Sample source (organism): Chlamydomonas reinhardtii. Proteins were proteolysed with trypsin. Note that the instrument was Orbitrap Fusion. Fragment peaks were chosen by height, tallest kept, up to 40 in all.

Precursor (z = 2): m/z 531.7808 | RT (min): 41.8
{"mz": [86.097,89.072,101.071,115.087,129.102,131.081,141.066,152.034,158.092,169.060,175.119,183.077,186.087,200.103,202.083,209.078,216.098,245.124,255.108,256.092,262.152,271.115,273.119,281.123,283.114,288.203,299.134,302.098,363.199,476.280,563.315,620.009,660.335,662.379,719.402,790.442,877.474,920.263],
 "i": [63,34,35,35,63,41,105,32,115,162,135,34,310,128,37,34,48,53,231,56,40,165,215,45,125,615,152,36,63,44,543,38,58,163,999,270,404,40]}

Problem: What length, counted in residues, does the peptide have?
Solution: A total of 11 residues.

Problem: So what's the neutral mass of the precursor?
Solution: Take the m/z, subtract 1.00728, multiply what remains by 2, and you get 1061.547 Da.

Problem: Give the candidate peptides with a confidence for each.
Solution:
#1 ANSAGVSLTSR - 99%

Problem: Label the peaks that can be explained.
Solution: 86.10 immonium L/I, 158.09 a2, 169.06 b2-NH3, 175.12 y1, 186.09 b2, 202.08 int. NS, 216.10 int. SAG, 245.12 a3, 255.11 b3-H2O, 256.09 b3-NH3, 262.15 y2, 273.12 b3, 363.20 y3, 476.28 y4, 563.32 y5, 662.38 y6, 719.40 y7, 790.44 y8, 877.47 y9

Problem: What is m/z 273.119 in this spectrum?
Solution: The annotation at m/z 273.119 is b3, which stands for the first 3 residues (ANS), charge 1+.

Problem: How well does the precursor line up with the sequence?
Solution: Theoretical m/z = 531.7805, thus error = +0.5 ppm.